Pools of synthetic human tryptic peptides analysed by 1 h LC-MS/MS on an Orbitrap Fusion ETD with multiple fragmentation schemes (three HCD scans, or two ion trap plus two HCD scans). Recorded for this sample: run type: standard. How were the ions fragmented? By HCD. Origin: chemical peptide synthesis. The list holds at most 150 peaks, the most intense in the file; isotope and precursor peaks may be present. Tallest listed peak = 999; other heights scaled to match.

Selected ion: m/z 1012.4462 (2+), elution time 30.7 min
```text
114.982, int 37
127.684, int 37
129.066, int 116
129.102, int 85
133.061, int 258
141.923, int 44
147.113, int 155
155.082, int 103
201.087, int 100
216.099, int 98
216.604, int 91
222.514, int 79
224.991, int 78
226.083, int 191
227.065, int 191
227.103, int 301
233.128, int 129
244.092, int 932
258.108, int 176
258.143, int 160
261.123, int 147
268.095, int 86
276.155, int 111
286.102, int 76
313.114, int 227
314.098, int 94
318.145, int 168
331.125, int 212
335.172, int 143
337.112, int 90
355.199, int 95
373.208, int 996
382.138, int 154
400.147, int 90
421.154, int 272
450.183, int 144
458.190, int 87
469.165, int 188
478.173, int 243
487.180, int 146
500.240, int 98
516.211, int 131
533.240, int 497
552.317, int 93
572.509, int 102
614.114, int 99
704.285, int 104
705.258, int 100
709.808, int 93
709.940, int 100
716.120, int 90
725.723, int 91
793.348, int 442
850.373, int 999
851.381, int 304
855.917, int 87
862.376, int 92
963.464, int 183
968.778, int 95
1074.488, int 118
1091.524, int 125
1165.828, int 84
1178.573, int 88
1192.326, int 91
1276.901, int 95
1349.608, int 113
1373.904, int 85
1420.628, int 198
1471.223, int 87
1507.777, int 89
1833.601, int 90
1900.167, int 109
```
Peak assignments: 147.113 is y1 +K; 276.155 is y2 +E; 373.208 is y3 +P; 533.240 is y4 +C[Carbamidomethyl]; 793.348 is y6 +PY; 850.373 is y7 +G; 963.464 is y8 +I; 1091.524 is y9 +Q; 1349.608 is y11 +EE; 1420.628 is y12 +A; 244.092 is b2 +DQ; 331.125 is b3 +S; 129.102 is y1-H2O; 258.143 is y2-H2O; 355.199 is y3-H2O; 516.211 is y4-NH3; 1074.488 is y9-NH3; 226.083 is b2-H2O; 227.065 is b2-NH3; 313.114 is b3-H2O; 314.098 is b3-NH3; 400.147 is b4-H2O; 487.180 is b5-H2O; 216.099 is a2; 155.082 is internal-GP; 201.087 is internal-AE; 227.103 is internal-PE; 233.128 is internal-PY-CO; 258.108 is internal-EQ; 261.123 is internal-PY; 318.145 is internal-GPY; 421.154 is internal-PYC[Carbamidomethyl]; 458.190 is internal-AEEQ; 478.173 is internal-GPYC[Carbamidomethyl]; 851.381 is y7 iso1
Top hit: DQSSSVAEEQIGPYC[Carbamidomethyl]PEK
Conf.: almost certain, 99%
Lower-ranked matches: none found
Formula: C84H130N22O34S | Calculated mass: 2022.8841 Da | Share of listed intensity explained: 70% | Backbone bonds with an ion: 12 of 17 | Measured neutral mass: 2022.878 Da | Order not shown by the fragments: D1-Q2, S4-V6, P13-Y14